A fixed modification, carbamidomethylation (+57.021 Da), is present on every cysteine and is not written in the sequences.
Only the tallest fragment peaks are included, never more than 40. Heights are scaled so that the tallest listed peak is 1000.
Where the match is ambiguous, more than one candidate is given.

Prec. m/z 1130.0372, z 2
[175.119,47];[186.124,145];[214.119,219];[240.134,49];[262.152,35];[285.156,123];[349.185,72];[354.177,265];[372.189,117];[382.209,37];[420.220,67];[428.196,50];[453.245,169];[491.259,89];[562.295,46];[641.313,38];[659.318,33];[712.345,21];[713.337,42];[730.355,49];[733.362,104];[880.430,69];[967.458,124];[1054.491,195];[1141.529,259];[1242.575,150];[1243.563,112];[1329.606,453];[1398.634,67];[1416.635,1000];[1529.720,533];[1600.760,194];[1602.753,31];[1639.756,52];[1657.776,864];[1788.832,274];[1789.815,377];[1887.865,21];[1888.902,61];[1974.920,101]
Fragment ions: 175.119 (y_1 +R), 262.152 (y_2 +S), 349.185 (y_3 +S), 420.220 (y_4 +A), 491.259 (y_5 +A), 562.295 (y_6 +A), 733.362 (y_8 +GN), 880.430 (y_9 +F), 967.458 (y_10 +S), 1054.491 (y_11 +S), 1141.529 (y_12 +S), 1242.575 (y_13 +T), 1329.606 (y_14 +S), 1416.635 (y_15 +S), 1529.720 (y_16 +L), 1600.760 (y_17 +A), 1657.776 (y_18 +G), 1788.832 (y_19 +M), 1974.920 (y_21 +SV), 214.119 (b_2 +NV), 285.156 (b_3 +A), 372.189 (b_4 +S), 659.318 (b_7 +VMG), 730.355 (b_8 +A), 1398.634 (y_15-18), 1639.756 (y_18-18), 354.177 (b_4-18), 453.245 (b_5-18), 641.313 (b_7-18), 712.345 (b_8-18), 713.337 (b_8-17), 186.124 (a_2)
Rank 1: NVASVMGALSSTSSSFGNAAASSR, secure, 99%
Theoretical neutral mass: 2258.0597 Da
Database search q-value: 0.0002
Species: Trichoplusia ni
Residues the ladder does not order: N1-V2, G17-N18

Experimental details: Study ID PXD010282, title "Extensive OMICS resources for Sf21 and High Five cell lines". Species listed for the study: Spodoptera frugiperda and Trichoplusia ni. The sample: strain: High Five; material: cells; extract: tryptic peptides, high pH reversed-phase prefractionated; method: MaxQuant Andromeda peak list, HCD FTMS. Proteolysis was carried out with trypsin. Fragment m/z values are singly charged equivalents where a charge could be assigned, and as recorded otherwise.